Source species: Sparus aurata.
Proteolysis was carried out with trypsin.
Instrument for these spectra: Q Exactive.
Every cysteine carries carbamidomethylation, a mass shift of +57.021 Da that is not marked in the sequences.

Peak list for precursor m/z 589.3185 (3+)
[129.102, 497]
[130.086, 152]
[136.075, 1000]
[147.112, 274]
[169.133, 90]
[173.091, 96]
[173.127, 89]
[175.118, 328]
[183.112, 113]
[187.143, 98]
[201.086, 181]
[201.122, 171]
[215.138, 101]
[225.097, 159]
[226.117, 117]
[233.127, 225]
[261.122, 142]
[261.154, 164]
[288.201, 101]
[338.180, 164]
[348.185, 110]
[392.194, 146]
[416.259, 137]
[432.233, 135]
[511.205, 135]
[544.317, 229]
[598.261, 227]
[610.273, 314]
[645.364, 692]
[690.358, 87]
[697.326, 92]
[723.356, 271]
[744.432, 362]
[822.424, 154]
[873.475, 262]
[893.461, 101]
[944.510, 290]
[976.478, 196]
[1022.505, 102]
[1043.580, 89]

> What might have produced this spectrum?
{"MQHNVLVAEVTQQLR": "99%"}

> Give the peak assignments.
173.091,internal-AE-28
173.127,internal-VT-28
175.118,y1
183.112,internal-VT-18
201.086,internal-AE
201.122,internal-VT
288.201,y2
416.259,y3
511.205,b4
544.317,y4
610.273,b5
645.364,y5
723.356,b6
744.432,y6
822.424,b7
873.475,y7
893.461,b8
944.510,y8
1022.505,b9
1043.580,y9

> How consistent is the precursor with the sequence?
The m/z should be 589.3174 in theory, so the error is +1.8 ppm.

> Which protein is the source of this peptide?
Cullin 3 (CUL3, A0A671Y0C1), residues 720 to 734.

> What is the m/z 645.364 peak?
At m/z 645.364 the ion is y5, which denotes the last 5 residues (TQQLR), charge 1+.